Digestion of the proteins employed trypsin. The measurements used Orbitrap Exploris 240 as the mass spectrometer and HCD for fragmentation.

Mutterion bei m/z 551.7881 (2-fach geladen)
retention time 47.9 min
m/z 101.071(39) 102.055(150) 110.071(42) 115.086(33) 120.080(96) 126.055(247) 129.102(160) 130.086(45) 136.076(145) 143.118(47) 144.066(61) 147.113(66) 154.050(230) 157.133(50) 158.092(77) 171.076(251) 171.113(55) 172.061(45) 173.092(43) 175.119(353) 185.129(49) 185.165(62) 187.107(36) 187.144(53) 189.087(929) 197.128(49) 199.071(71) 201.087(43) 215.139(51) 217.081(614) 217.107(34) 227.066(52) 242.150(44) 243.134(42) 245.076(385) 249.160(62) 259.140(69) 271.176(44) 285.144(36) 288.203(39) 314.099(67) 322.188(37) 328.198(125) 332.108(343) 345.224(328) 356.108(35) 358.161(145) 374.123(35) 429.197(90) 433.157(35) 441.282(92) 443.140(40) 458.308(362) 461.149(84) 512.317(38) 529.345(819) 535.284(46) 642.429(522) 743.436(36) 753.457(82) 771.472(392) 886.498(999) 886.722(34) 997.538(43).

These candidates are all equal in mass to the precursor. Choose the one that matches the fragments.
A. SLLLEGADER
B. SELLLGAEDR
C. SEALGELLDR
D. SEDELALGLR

Which one? D, SEDELALGLR.

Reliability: 0.99
Peak identities:
175.119  y(1)
288.203  y(2)
345.224  y(3)
458.308  y(4)
529.345  y(5)
642.429  y(6)
771.472  y(7)
886.498  y(8)
217.081  b(2)
332.108  b(3)
461.149  b(4)
158.092  y(1)-NH3
271.176  y(2)-NH3
328.198  y(3)-NH3
441.282  y(4)-NH3
512.317  y(5)-NH3
753.457  y(7)-H2O
997.538  y(9)-H2O
199.071  b(2)-H2O
314.099  b(3)-H2O
443.140  b(4)-H2O
189.087  a(2)
433.157  a(4)
143.118  int LG-CO
157.133  int LA-CO
171.113  int LG
185.129  int LA
215.139  int EL-CO
227.066  int ED-H2O
242.150  int ALG
243.134  int EL
245.076  int ED
358.161  int DEL
429.197  int DELA
102.055  Imm-E